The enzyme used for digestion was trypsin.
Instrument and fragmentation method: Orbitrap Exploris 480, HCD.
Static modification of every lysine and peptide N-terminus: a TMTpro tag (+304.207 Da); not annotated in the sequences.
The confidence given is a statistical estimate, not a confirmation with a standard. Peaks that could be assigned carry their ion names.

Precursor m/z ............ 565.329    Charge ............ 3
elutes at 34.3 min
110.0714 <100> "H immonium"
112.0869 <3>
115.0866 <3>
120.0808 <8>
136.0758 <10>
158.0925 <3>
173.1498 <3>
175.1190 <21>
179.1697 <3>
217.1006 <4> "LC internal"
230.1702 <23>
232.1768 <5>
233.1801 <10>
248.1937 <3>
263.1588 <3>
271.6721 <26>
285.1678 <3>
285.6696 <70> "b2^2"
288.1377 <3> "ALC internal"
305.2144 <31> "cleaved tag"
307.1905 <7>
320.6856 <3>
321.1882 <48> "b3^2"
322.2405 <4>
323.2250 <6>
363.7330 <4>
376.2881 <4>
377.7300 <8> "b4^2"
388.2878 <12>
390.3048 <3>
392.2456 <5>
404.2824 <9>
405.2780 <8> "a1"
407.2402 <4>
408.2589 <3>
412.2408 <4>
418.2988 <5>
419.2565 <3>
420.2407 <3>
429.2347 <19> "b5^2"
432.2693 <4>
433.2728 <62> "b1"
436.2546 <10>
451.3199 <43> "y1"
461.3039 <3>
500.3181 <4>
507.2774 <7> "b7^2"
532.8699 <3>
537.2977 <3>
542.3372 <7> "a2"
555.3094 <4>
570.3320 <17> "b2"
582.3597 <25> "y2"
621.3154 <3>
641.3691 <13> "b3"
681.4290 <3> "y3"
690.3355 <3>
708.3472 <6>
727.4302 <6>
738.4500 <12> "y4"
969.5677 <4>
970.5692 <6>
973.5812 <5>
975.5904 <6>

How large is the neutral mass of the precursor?
In daltons, 1692.965, from (m/z − 1.00728) × 3.

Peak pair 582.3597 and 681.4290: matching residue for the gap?
The spacing comes out at 99.0693. That corresponds to valine (V), residue mass 99.0684.

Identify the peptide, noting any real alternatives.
{"QHALCVGVMK": "confident, 99%"}

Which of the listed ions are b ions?
b1, b2, b3, b4, b5 and b7.